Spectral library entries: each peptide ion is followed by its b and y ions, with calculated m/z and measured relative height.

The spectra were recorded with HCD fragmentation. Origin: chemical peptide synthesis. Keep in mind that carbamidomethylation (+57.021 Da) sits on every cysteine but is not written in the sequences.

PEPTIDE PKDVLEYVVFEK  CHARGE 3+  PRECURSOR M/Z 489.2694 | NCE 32
147.113 25 y1
226.155 7 b2
276.155 25 y2
311.184 3 y5^2+
341.182 11 b3
341.692 8 b6^2+
423.224 75 y3
440.250 15 b4
457.237 4 y7^2+
522.292 100 y4
553.334 10 b5
621.361 53 y5
682.377 22 b6
784.424 37 y6
845.440 27 b7
913.467 11 y7
944.509 6 b8

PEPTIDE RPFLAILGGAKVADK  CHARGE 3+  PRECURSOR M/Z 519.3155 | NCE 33
147.113 13 y1
254.161 1 b2
257.660 1 b4^2+
262.140 5 y2
280.674 1 y5^2+
293.179 9 b5^2+
316.192 2 y6^2+
333.177 6 y3
344.703 9 y7^2+
349.721 5 b6^2+
373.214 26 y8^2+
401.230 6 b3
406.263 3 b7^2+
429.756 31 y9^2+
432.245 11 y4
434.774 3 b8^2+
463.285 1 b9^2+
486.298 3 y10^2+
514.314 16 b4
521.816 1 y11^2+
560.340 7 y5
562.851 1 b11^2+
585.351 95 b5
612.385 6 b12^2+
631.377 3 y6
647.903 3 b13^2+
688.399 15 y7
698.435 100 b6
705.417 12 b14^2+
745.420 83 y8
811.519 8 b7
858.504 27 y9
868.540 3 b8
925.562 2 b9
971.588 3 y10
996.599 6 b10
1042.625 1 y11
1155.710 1 y12

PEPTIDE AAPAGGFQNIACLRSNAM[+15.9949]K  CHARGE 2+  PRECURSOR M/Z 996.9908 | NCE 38
143.081 14 b2
147.113 19 y1
240.134 52 b3
294.148 33 y2
311.171 13 b4
365.185 15 y3
368.193 7 b5
425.214 20 b6
566.260 5 y5
572.283 20 b7
722.361 25 y6
814.384 6 b9
814.902 5 b16^2+
835.445 7 y7
841.909 15 y15^2+
877.427 8 y16^2+
925.954 35 y17^2+
995.476 37 y8
1066.513 100 y9
1179.597 28 y10
1293.640 33 y11
1421.699 20 y12

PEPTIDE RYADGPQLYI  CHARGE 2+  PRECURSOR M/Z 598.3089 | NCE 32
132.102 10 y1
295.165 34 y2
330.659 9 b6^2+
391.209 3 b3
394.688 17 b7^2+
408.249 2 y3
451.230 11 b8^2+
506.236 27 b4
563.257 27 b5
660.310 3 b6
788.369 100 b7
901.453 84 b8
1064.516 9 b9

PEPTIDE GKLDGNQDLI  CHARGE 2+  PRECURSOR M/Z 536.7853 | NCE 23
132.102 54 y1
186.124 11 b2
245.186 18 y2
299.208 4 b3
357.182 3 b7^2+
360.213 2 y3
414.235 16 b4
414.696 49 b8^2+
471.238 26 b9^2+
488.271 2 y4
585.299 4 b6
602.314 2 y5
659.336 2 y6
713.358 10 b7
774.363 2 y7
828.385 100 b8
887.447 4 y8
941.469 95 b9

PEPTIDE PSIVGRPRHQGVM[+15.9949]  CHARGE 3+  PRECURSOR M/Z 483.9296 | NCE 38
166.053 43 y1
185.092 42 b2
265.122 3 y2
298.176 6 b3
500.794 3 b9^2+
527.272 7 y9^2+
564.823 2 b10^2+
576.806 27 y10^2+
587.261 4 y5
593.334 25 b11^2+
633.348 40 y11^2+
642.868 4 b12^2+
676.864 100 y12^2+
840.414 8 y7

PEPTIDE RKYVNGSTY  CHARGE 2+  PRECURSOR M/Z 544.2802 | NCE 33
182.081 98 y1
283.129 100 y2
285.203 9 b2
359.703 7 b6^2+
403.219 7 b7^2+
448.267 17 b3
453.743 25 b8^2+
547.335 25 b4
661.378 48 b5
718.399 58 b6
805.432 93 b7
906.479 36 b8

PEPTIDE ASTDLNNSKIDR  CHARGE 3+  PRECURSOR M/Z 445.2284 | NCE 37
159.076 37 b2
175.119 99 y1
266.166 5 y4^2+
290.146 43 y2
309.682 8 y5^2+
366.704 19 y6^2+
403.230 100 y3
423.725 46 y7^2+
480.267 37 y8^2+
531.325 48 y4
537.781 31 y9^2+
588.304 9 y10^2+
618.357 71 y5
631.820 3 y11^2+
732.400 72 y6
846.443 94 y7
959.527 20 y8
1074.554 11 y9

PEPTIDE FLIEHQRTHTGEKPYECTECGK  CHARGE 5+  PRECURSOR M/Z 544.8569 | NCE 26
147.113 13 y1
204.134 9 y2
261.160 100 b2
364.165 23 y3
377.647 9 y6^2+
421.891 8 b10^3+
493.208 19 y4
572.226 9 y9^2+
581.809 23 b9^2+
594.255 31 y5
613.316 10 b15^3+
651.625 9 y16^3+
656.331 17 b16^3+
694.311 28 y17^3+
709.674 12 b17^3+
725.365 12 b12^2+
729.305 21 y12^2+
739.997 30 y18^3+
743.357 15 b18^3+
754.286 23 y6
779.829 15 y13^2+
783.011 38 y19^3+

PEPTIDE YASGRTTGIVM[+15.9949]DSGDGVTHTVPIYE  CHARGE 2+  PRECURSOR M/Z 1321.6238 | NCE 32
235.108 2 b2
311.124 58 y2
521.261 100 y4
535.262 9 b5
620.329 16 y5
636.310 4 b6
737.358 9 b7
792.852 3 b16^2+
794.379 2 b8
842.386 4 b17^2+
858.436 12 y7
892.910 3 b18^2+
907.463 19 b9
959.483 7 y8
961.439 43 b19^2+
1011.963 92 b20^2+
1061.497 64 b21^2+
1110.024 9 b22^2+
1115.573 11 y10
1153.567 5 b11
1166.566 18 b23^2+
1204.574 38 y23^2+
1248.097 5 b24^2+
1268.594 30 b12
1355.626 3 b13
1374.654 9 y13
1527.674 25 b15
1584.696 4 b16
1683.764 10 b17
1784.812 7 b18